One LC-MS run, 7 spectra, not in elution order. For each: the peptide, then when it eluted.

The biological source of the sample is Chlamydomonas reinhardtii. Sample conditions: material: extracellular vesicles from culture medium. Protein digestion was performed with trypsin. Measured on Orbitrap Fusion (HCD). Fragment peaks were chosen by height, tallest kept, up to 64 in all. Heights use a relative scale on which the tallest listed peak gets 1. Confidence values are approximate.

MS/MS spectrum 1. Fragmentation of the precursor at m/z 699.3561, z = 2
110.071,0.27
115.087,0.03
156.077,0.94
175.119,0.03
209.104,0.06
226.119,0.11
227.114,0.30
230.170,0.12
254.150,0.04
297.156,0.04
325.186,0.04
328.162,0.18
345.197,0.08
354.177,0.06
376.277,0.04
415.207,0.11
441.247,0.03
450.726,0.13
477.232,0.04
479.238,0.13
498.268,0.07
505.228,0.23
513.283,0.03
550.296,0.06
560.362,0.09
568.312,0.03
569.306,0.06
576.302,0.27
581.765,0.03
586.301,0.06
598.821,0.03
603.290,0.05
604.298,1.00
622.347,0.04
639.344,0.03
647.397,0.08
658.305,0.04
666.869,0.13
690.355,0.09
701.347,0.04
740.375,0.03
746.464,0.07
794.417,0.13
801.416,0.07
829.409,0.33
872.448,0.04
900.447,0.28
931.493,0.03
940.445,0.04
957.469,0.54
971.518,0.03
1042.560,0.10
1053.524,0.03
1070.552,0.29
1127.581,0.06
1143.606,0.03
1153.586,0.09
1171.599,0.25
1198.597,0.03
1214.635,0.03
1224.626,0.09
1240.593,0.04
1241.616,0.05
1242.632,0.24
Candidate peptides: {"(+229.16)-DC(+57.02)VPQAGLTAH": "secure"}
Peak assignments: {"y1": 156.08, "y2": 227.11, "y3": 328.16, "y4": 441.25, "y5": 498.27, "y6": 569.31, "y8": 794.42, "y10": 1053.52, "b1": 345.20, "b2": 505.23, "b3": 604.30, "b4": 701.35, "b5": 829.41, "b6": 900.45, "b7": 957.47, "b8": 1070.55, "b9": 1171.60, "b10": 1242.63, "y2-H2O": 209.10, "b7-NH3": 940.45, "b9-H2O": 1153.59, "b10-H2O": 1224.63, "a2": 477.23, "a3": 576.30, "a5": 801.42, "a6": 872.45, "a8": 1042.56, "a9": 1143.61, "a10": 1214.64, "p-H2O(2+)": 690.36, "internal PQ": 226.12, "internal PQA": 297.16, "internal VPQ": 325.19, "internal PQAG": 354.18, "internal PQAGLT": 568.31, "imm H": 110.07, "cleaved tag": 230.17}
RT (min): 13.4

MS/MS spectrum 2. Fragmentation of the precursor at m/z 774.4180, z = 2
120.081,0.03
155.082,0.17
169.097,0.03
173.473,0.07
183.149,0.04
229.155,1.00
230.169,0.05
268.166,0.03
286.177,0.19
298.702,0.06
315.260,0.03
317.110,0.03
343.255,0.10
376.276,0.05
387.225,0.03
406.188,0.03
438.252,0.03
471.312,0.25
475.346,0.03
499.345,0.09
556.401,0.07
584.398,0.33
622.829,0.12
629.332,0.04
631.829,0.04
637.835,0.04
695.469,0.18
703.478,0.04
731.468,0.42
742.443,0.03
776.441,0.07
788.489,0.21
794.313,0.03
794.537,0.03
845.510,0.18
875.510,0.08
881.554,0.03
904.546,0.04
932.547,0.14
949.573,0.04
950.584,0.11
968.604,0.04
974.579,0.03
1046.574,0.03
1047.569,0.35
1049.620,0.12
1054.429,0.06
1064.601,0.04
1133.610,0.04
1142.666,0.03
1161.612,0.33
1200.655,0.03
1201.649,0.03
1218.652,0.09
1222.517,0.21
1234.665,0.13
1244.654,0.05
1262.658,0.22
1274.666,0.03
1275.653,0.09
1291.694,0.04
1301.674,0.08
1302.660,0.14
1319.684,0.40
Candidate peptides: {"(+229.16)-LQLFGGSDNTGPL": "secure"}
Peak assignments: {"y2": 229.16, "y3": 286.18, "y4": 387.23, "b1": 343.26, "b2": 471.31, "b3": 584.40, "b4": 731.47, "b5": 788.49, "b6": 845.51, "b7": 932.55, "b8": 1047.57, "b9": 1161.61, "b10": 1262.66, "b11": 1319.68, "y3-H2O": 268.17, "b10-H2O": 1244.65, "b11-H2O": 1301.67, "b11-NH3": 1302.66, "a1": 315.26, "a3": 556.40, "a7": 904.55, "a10": 1234.67, "a11": 1291.69, "internal GP": 155.08, "internal SDN": 317.11, "imm F": 120.08, "cleaved tag": 230.17}
RT (min): 33.8

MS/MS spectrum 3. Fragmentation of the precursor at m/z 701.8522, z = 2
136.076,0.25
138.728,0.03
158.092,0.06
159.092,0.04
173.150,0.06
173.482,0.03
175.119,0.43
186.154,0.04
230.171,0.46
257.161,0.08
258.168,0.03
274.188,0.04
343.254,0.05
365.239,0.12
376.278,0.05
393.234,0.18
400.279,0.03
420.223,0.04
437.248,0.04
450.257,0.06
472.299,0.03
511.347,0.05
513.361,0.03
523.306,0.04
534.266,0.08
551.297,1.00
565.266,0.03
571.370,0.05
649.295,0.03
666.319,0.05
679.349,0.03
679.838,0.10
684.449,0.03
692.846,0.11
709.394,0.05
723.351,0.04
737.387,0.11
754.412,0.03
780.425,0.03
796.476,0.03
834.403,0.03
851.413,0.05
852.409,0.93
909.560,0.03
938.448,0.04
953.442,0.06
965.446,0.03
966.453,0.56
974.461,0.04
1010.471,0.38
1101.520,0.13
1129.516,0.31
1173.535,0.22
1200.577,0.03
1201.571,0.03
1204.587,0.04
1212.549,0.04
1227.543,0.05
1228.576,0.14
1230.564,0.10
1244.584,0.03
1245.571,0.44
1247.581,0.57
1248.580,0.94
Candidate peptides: {"(+229.16)-YGTWDNYVR": "secure"}
Peak assignments: {"y1": 175.12, "y2": 274.19, "y3": 437.25, "y5": 666.32, "y7": 953.44, "y8": 1010.47, "b1": 393.23, "b2": 450.26, "b3": 551.30, "b4": 737.39, "b5": 852.41, "b6": 966.45, "b7": 1129.52, "b8": 1228.58, "y1-NH3": 158.09, "y2-NH3": 257.16, "y3-NH3": 420.22, "y4-NH3": 534.27, "y5-NH3": 649.30, "b5-H2O": 834.40, "a1": 365.24, "a3": 523.31, "a7": 1101.52, "p-H2O(2+)": 692.85, "imm Y": 136.08, "imm W": 159.09, "cleaved tag": 230.17}
RT (min): 21.1

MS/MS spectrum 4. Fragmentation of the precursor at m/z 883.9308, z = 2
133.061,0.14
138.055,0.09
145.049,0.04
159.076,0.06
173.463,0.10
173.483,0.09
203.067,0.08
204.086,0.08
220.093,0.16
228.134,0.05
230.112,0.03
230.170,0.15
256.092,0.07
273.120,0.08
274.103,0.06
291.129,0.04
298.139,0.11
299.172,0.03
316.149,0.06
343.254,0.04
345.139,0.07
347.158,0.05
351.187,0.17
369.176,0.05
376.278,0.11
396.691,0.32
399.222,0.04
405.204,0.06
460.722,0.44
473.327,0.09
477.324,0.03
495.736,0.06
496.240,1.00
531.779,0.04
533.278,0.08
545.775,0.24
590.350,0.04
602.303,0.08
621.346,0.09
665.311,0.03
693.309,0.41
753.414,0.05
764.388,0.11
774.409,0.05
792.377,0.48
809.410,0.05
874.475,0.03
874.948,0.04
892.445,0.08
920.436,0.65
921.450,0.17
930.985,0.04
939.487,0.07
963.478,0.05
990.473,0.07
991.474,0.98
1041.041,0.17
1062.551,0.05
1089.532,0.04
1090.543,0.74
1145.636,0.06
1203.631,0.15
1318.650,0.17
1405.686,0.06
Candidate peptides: {"(+229.16)-SSEC(+57.02)VQAVLDSAASN": "probable"}
Peak assignments: {"y1": 133.06, "y2": 220.09, "y3": 291.13, "b3": 533.28, "b4": 693.31, "b5": 792.38, "b6": 920.44, "b7": 991.47, "b8": 1090.54, "b9": 1203.63, "b10": 1318.65, "b11": 1405.69, "y2-NH3": 203.07, "y3-H2O": 273.12, "y3-NH3": 274.10, "y4-NH3": 345.14, "a4": 665.31, "a6": 892.45, "a7": 963.48, "a8": 1062.55, "internal SA": 159.08, "internal VQ": 228.13, "internal SAA": 230.11, "internal LDS-H2O": 298.14, "internal VQA": 299.17, "internal LDS": 316.15, "internal AVLD": 399.22, "cleaved tag": 230.17}
RT (min): 23.5

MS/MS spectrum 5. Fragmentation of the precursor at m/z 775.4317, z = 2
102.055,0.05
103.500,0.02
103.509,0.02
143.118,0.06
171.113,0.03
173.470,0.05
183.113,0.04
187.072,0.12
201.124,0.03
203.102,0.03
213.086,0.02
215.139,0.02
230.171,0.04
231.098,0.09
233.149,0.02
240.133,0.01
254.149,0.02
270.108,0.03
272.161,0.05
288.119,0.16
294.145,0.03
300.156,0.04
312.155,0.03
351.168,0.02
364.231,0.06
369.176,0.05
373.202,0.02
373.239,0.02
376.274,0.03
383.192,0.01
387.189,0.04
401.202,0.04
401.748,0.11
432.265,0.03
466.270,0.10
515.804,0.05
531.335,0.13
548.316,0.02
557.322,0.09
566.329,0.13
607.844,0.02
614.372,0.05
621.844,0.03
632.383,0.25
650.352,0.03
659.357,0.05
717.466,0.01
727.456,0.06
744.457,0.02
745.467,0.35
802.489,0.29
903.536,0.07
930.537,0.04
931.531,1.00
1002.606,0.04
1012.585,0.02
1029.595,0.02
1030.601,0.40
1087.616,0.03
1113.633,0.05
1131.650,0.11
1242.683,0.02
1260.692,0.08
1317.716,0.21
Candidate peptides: {"(+229.16)-TTVTLGEVTEGIT": "secure"}
Peak assignments: {"y2": 233.15, "b2": 432.27, "b3": 531.34, "b4": 632.38, "b5": 745.47, "b6": 802.49, "b7": 931.53, "b8": 1030.60, "b9": 1131.65, "b10": 1260.69, "b11": 1317.72, "y1-H2O": 102.06, "y2-H2O": 215.14, "y3-H2O": 272.16, "y4-H2O": 401.20, "b4-H2O": 614.37, "b5-H2O": 727.46, "b8-H2O": 1012.59, "b9-H2O": 1113.63, "b10-H2O": 1242.68, "a7": 903.54, "a8": 1002.61, "internal LG-CO": 143.12, "internal LG": 171.11, "internal TV-H2O": 183.11, "internal GE": 187.07, "internal TV": 201.12, "internal TE-CO": 203.10, "internal TE-H2O": 213.09, "internal TE": 231.10, "internal TEG-H2O": 270.11, "internal TEG": 288.12, "internal LGE": 300.16, "internal GEVT": 387.19, "cleaved tag": 230.17}
RT (min): 28.3

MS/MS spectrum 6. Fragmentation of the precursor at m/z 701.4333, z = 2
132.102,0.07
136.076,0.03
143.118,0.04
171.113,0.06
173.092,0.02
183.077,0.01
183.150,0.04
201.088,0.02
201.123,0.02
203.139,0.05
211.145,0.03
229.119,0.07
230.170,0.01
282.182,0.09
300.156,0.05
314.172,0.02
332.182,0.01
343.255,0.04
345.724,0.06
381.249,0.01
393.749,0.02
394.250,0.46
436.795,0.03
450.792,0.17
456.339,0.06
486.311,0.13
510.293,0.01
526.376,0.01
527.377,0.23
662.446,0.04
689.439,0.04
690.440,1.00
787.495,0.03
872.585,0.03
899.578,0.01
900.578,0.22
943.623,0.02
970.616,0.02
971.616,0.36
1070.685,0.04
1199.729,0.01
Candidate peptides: {"(+229.16)-LIAYPIAVEAL": "secure"}
Peak assignments: {"y1": 132.10, "y2": 203.14, "y3": 332.18, "b1": 343.26, "b2": 456.34, "b3": 527.38, "b4": 690.44, "b5": 787.50, "b6": 900.58, "b7": 971.62, "b8": 1070.69, "b9": 1199.73, "y3-H2O": 314.17, "a4": 662.45, "a6": 872.59, "a7": 943.62, "internal AV-CO": 143.12, "internal AV": 171.11, "internal EA-CO": 173.09, "internal EA-H2O": 183.08, "internal PI-CO": 183.15, "internal EA": 201.09, "internal VE-CO": 201.12, "internal PI": 211.15, "internal VE": 229.12, "internal PIA": 282.18, "internal AVE": 300.16, "internal PIAV": 381.25, "internal PIAVE": 510.29, "imm Y": 136.08, "cleaved tag": 230.17}
RT (min): 37.6

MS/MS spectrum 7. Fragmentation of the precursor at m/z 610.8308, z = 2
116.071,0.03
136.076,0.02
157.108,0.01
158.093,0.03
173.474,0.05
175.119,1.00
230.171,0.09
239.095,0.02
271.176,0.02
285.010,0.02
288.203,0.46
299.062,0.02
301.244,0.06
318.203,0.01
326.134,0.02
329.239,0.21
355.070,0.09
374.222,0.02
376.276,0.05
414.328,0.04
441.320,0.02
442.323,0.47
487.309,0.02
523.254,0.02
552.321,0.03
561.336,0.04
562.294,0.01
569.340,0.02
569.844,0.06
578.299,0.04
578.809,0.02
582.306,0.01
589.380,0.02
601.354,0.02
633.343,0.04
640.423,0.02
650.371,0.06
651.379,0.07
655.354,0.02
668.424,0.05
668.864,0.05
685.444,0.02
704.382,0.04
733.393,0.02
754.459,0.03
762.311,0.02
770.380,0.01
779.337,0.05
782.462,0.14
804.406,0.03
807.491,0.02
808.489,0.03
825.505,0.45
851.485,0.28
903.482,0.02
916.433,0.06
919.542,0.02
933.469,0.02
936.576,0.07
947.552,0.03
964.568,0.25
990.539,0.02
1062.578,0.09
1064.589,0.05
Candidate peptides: {"(+229.16)-VLPENC(+47.98)LR": "probable"}
Peak assignments: {"y1": 175.12, "y2": 288.20, "y6": 779.34, "b1": 329.24, "b2": 442.32, "b4": 668.42, "b5": 782.46, "y1-H2O": 157.11, "y1-NH3": 158.09, "y2-NH3": 271.18, "y6-NH3": 762.31, "b6-NH3": 916.43, "a1": 301.24, "a2": 414.33, "a4": 640.42, "cleaved tag": 230.17}
RT (min): 19.3